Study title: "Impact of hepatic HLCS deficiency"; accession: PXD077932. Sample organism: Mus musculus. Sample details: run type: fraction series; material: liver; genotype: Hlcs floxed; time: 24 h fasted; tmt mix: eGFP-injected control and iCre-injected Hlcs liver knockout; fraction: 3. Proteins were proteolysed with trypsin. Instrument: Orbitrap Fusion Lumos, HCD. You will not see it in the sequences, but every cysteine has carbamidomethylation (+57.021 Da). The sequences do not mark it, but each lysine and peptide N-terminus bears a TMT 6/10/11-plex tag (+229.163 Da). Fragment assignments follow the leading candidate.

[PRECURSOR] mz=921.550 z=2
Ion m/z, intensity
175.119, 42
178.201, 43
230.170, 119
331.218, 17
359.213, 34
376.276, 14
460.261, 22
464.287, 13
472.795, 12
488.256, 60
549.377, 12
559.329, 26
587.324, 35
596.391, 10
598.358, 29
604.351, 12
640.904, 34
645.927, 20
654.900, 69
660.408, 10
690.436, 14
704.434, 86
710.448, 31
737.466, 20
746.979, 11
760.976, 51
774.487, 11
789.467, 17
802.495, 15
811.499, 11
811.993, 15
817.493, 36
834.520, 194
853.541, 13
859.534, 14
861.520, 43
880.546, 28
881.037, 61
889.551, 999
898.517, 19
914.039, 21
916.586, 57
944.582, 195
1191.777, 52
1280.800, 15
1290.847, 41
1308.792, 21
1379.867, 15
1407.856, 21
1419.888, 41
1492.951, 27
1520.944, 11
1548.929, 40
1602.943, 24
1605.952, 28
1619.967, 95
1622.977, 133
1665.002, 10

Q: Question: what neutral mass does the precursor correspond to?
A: The calculation (m/z − 1.00728) × 2 returns 1841.085 Da.

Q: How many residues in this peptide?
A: 12 residues.

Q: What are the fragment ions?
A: 175.119 -> y1 | 898.517 -> y8 | 359.213 -> b1 | 488.256 -> b2 | 587.324 -> b3 | 944.582 -> b4 | 598.358 -> b7(2+) | 1308.792 -> b8 | 654.900 -> b8(2+) | 1407.856 -> b9 | 704.434 -> b9(2+) | 1520.944 -> b10 | 760.976 -> b10(2+) | 737.466 -> y7-CH4SO | 834.520 -> y8-CH4SO | 1191.777 -> y9-CH4SO | 1290.847 -> y10-CH4SO | 1419.888 -> y11-CH4SO | 331.218 -> a1 | 460.261 -> a2 | 559.329 -> a3 | 916.586 -> a4 | 1280.800 -> a8 | 1379.867 -> a9 | 1492.951 -> a10 | 889.551 -> p-CH4SO(2+) | 464.287 -> internal-PPGIV | 230.170 -> whole tag

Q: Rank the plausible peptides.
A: EEVKPPGIVIM(ox)R
How sure: secure